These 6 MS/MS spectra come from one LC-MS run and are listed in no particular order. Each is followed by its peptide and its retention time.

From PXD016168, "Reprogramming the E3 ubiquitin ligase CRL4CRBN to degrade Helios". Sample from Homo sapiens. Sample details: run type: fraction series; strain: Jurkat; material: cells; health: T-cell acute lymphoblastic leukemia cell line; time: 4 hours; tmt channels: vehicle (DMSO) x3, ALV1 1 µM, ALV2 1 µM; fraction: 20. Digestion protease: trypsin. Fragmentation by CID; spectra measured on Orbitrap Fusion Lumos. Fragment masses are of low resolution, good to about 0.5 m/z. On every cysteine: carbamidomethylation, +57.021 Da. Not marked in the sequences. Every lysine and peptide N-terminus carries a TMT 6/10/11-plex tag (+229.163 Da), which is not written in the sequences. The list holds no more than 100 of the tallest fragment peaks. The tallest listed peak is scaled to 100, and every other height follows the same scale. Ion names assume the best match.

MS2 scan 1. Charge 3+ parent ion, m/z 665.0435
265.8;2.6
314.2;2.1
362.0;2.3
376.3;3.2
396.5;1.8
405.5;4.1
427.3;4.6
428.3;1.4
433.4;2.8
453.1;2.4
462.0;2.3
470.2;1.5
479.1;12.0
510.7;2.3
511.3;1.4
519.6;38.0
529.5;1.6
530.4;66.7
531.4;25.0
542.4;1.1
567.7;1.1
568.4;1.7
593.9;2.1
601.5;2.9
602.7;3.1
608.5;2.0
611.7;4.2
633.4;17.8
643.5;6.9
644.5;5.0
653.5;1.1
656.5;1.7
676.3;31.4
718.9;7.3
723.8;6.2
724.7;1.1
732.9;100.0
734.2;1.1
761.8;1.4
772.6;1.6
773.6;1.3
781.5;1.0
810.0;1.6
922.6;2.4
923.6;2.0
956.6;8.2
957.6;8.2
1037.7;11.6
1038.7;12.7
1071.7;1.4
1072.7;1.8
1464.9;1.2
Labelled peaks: {"376.3": "y1 +K", "433.4": "y2 +G", "530.4": "y3 +P", "265.8": "y3++", "643.5": "y4 +L", "772.6": "y5 +E", "956.6": "y7 +PS", "479.1": "y7++", "1071.7": "y8 +D", "608.5": "b3 +QLH", "362.0": "b4++ +N", "405.5": "b5++ +S", "922.6": "b6 +L", "462.0": "b6++", "1037.7": "b7 +D", "519.6": "b7++", "611.7": "b9++ +PS", "676.3": "b10++ +E", "732.9": "b11++ +L", "531.4": "y3 isotope"}
Best hit: QLHNSLDPSELPGK (confident)
RT: 79.1 min

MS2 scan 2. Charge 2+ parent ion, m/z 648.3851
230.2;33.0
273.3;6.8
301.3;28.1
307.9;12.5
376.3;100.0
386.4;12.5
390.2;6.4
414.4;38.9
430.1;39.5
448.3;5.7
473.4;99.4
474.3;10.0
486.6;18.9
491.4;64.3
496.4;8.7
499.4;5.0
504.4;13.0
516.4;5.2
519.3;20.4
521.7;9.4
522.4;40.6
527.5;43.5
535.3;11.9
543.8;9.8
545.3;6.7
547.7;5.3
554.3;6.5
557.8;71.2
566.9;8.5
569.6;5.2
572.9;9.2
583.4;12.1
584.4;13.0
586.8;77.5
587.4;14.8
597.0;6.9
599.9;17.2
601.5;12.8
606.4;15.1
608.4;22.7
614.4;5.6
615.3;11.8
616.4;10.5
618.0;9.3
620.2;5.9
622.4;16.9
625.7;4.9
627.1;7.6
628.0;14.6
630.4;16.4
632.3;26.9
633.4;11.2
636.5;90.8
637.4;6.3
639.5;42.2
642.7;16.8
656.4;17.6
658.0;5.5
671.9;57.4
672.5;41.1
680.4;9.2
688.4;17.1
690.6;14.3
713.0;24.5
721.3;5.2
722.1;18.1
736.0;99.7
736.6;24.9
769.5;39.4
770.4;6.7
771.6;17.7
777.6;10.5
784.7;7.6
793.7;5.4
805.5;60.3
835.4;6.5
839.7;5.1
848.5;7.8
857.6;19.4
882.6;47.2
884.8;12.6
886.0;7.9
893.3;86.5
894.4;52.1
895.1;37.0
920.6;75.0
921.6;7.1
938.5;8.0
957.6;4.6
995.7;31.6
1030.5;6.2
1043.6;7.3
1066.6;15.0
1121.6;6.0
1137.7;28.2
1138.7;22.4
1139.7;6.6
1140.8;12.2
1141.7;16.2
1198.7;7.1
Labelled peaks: {"376.3": "y1 +K", "491.4": "y2 +D", "606.4": "y3 +D", "769.5": "y4 +Y", "882.6": "y5 +L", "995.7": "y6 +I", "301.3": "b1 +A", "414.4": "b2 +I", "527.5": "b3 +L", "690.6": "b4 +Y", "805.5": "b5 +D", "920.6": "b6 +D", "672.5": "b4-H2O", "273.3": "a1", "386.4": "a2", "499.4": "a3", "777.6": "a5", "639.5": "precursor-H2O++", "770.4": "y4 isotope", "921.6": "b6 isotope"}
Best hit: AILYDDK (confident)
RT: 79.4 min

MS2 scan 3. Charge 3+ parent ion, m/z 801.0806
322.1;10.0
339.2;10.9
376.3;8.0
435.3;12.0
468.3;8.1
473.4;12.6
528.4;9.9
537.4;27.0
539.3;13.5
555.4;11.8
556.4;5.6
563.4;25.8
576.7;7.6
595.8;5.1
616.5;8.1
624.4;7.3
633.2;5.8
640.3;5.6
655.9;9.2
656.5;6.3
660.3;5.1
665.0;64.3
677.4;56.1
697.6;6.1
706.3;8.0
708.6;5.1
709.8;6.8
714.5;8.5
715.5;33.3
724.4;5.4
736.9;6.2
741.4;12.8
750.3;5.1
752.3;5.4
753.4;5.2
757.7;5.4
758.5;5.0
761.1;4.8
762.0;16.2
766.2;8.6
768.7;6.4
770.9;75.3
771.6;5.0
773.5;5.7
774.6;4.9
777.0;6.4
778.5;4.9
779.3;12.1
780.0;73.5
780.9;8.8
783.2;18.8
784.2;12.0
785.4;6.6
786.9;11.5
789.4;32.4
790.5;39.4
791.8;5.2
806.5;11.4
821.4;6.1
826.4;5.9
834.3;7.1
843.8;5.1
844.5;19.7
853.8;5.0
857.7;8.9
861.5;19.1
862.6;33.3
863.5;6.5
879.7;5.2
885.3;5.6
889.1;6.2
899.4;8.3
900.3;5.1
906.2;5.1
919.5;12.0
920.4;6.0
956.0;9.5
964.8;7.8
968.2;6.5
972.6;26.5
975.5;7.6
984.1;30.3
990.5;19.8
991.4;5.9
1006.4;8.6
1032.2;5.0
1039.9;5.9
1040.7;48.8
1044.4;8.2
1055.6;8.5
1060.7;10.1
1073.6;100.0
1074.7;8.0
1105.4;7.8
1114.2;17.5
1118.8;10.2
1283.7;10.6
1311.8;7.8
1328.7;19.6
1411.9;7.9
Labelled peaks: {"322.1": "y2 +M[+15.9949]R", "435.3": "y3 +L", "563.4": "y4 +Q", "677.4": "y5 +N", "339.2": "y5++", "790.5": "y6 +L", "861.5": "y7 +A", "990.5": "y8 +E", "1118.8": "y9 +Q", "1328.7": "y11 +PL", "665.0": "y11++", "972.6": "b6", "1073.6": "b7 +T", "537.4": "b7++", "1283.7": "b9 +PL", "1411.9": "b10 +Q", "770.9": "b11++ +E", "806.5": "b12++ +A", "984.1": "b15++ +LNQ", "1040.7": "b16++ +L", "1114.2": "b17++ +M[+15.9949]", "773.5": "y6-NH3", "655.9": "y11-H2O++", "1055.6": "b7-H2O", "762.0": "b11-H2O++", "616.5": "y10++ or b3", "715.5": "b4 or y12++", "991.4": "y8 isotope", "1074.7": "b7 isotope"}
Best hit: QEEVEQTPLQEALNQLM[+15.9949]R (confident)
RT: 186.7 min

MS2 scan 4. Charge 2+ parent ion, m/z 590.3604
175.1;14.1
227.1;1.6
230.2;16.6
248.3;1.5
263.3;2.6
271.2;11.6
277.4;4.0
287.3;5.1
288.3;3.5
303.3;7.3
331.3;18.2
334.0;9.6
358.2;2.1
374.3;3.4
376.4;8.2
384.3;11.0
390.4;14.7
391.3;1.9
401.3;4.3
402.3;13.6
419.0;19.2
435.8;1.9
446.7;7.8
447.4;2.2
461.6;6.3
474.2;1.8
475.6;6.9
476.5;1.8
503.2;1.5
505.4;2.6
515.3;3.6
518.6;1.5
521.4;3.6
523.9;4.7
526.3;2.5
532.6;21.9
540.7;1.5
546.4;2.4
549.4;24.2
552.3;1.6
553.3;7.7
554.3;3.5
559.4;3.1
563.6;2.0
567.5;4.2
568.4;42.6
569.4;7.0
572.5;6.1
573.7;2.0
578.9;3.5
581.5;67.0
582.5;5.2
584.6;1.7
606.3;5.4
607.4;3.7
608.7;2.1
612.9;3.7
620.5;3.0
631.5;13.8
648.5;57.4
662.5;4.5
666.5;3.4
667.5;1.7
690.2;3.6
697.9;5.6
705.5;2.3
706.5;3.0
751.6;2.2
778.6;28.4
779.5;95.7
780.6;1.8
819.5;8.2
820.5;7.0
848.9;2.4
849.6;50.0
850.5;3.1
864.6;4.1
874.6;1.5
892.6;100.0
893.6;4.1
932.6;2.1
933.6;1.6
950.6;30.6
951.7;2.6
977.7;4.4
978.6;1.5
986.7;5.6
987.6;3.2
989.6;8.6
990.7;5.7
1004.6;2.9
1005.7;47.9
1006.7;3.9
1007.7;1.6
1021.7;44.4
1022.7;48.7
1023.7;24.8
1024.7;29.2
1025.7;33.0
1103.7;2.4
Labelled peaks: {"175.1": "y1 +R", "288.3": "y2 +L", "401.3": "y3 +L", "532.6": "y4 +M", "631.5": "y5 +V", "778.6": "y6 +F", "849.6": "y7 +A", "331.3": "b1 +T", "402.3": "b2 +A", "549.4": "b3 +F", "648.5": "b4 +V", "779.5": "b5 +M", "892.6": "b6 +L", "1005.7": "b7 +L", "271.2": "y2-NH3", "384.3": "b2-H2O", "874.6": "b6-H2O", "303.3": "a1", "374.3": "a2", "521.4": "a3", "620.5": "a4", "751.6": "a5", "864.6": "a6", "977.7": "a7", "581.5": "precursor-H2O++", "780.6": "b5 isotope", "850.5": "y7 isotope", "893.6": "b6 isotope", "1006.7": "b7 isotope"}
Best hit: TAFVMLLR (confident)
RT: 170.7 min

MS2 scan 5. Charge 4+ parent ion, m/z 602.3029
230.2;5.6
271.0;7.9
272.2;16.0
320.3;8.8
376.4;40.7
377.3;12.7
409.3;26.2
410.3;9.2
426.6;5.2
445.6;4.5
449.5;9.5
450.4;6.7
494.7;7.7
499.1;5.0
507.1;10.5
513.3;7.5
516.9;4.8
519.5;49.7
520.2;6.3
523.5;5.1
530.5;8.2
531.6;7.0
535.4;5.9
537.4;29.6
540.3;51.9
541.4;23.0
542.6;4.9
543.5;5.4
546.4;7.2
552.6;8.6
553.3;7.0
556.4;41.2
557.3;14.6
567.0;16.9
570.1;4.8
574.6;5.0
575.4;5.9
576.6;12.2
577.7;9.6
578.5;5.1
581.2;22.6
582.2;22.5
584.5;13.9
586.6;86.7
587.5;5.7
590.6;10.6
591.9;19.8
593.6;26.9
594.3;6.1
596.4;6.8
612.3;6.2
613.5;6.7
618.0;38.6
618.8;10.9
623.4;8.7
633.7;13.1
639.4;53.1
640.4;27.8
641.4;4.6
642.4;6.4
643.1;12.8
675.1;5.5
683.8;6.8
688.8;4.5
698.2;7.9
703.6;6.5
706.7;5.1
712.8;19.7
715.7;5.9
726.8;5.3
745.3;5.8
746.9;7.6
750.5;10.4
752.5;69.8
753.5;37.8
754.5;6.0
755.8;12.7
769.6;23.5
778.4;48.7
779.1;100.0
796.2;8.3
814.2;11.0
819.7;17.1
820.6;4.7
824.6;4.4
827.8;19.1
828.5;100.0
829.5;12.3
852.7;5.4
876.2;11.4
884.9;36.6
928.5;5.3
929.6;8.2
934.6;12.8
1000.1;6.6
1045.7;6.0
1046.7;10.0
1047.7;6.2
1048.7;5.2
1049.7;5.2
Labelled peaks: {"272.2": "y2 +PR", "409.3": "y3 +H", "540.3": "y4 +M", "639.4": "y5 +V", "320.3": "y5++", "752.5": "y6 +L", "755.8": "y14++", "618.0": "y17+++ +GHM[+15.9949]", "556.4": "b3 +NPD", "613.5": "b4 +G", "449.5": "b6++ +HM[+15.9949]", "507.1": "b7++ +D", "591.9": "b9++ +GL", "642.4": "b10++ +T", "778.4": "b13++ +TNG", "827.8": "b14++ +V", "884.9": "b15++ +L", "769.6": "b13-H2O++", "410.3": "y3 isotope", "541.4": "y4 isotope", "557.3": "b3 isotope", "640.4": "y5 isotope", "753.5": "y6 isotope"}
Best hit: NPDGHM[+15.9949]DGLTTNGVLVMHPR (confident)
RT: 61.9 min

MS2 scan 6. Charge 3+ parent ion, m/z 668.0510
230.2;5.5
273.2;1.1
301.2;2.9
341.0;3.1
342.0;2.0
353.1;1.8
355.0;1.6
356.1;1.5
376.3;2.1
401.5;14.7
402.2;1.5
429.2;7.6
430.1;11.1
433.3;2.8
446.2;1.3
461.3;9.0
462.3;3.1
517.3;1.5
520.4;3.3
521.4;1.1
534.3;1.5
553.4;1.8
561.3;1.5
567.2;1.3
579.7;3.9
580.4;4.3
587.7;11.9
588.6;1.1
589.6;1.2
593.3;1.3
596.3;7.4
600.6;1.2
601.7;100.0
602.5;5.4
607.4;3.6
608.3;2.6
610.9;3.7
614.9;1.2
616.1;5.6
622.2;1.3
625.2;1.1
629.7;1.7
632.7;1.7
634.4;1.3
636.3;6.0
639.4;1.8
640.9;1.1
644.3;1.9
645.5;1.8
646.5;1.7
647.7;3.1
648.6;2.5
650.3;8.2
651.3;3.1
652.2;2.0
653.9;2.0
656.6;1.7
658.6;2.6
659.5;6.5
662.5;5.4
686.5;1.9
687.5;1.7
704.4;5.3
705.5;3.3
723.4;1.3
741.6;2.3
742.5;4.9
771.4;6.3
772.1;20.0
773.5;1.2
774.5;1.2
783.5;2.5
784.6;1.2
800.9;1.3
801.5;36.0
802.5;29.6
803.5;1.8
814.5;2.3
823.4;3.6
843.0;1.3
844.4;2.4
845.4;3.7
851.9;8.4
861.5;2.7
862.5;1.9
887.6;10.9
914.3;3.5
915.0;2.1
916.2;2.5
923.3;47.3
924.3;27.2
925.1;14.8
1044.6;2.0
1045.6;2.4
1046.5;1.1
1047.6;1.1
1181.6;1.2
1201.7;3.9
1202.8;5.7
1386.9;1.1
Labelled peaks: {"376.3": "y1 +K", "520.4": "y3 +GS", "607.4": "y4 +S", "704.4": "y5 +P", "801.5": "y6 +P", "401.5": "y6++", "851.9": "y12++", "301.2": "b1 +A", "461.3": "b2 +C", "844.4": "b6", "1201.7": "b7 +K", "601.7": "b7++", "783.5": "y6-H2O", "433.3": "a2", "462.3": "b2 isotope", "521.4": "y3 isotope", "784.6": "y6-H2O isotope"}
Best hit: ACPQSAKPPSGSK (confident)
RT: 24.2 min